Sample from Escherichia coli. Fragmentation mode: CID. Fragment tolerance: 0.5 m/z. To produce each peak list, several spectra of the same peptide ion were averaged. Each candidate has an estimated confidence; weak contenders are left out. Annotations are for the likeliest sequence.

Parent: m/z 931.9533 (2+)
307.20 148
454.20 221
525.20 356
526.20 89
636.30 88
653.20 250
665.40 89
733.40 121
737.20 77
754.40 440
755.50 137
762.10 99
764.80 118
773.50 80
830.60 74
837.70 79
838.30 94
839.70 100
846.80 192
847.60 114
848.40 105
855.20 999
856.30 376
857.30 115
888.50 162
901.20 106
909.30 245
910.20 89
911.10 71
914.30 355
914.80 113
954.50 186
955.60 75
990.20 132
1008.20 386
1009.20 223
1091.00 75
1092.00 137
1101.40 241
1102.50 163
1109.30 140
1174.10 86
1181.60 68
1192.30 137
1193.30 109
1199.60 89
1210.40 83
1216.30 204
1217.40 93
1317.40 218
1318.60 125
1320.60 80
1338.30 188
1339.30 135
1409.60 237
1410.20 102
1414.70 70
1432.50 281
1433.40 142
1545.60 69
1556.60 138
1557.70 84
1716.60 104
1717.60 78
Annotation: 307.20: y2; 454.20: y3; 525.20: y4; 526.20: y4 13C; 653.20: y5; 737.20: y6-NH3; 754.40: y6; 755.50: y6 13C; 762.10: b7; 773.50: y13^2+; 837.70: y14-H2O^2+; 846.80: y14^2+; 855.20: y7; 856.30: y7 13C; 909.30: b8; 910.20: b8 13C; 954.50: y8; 955.60: y8 13C; 1008.20: b9; 1009.20: b9 13C; 1101.40: y9; 1102.50: y9 13C; 1109.30: b10; 1210.40: b11; 1216.30: y10; 1217.40: y10 13C; 1317.40: y11; 1318.60: y11 13C; 1320.60: b12-H2O; 1409.60: b13; 1414.70: y12-H2O; 1432.50: y12; 1433.40: y12 13C; 1545.60: y13; 1556.60: b14; 1557.70: b14 13C; 1716.60: b15; 1717.60: b15 13C
Suggested sequence: VAFIDTDFVTTQAFC[Carbamidomethyl]K (99%)
Mods: carbamidomethylation on C15; Molecular formula: C85H127N19O26S; Monoisotopic mass: 1861.8920 Da; Explained intensity: 70%; Bonds covered: 14 of 15; Species: Escherichia coli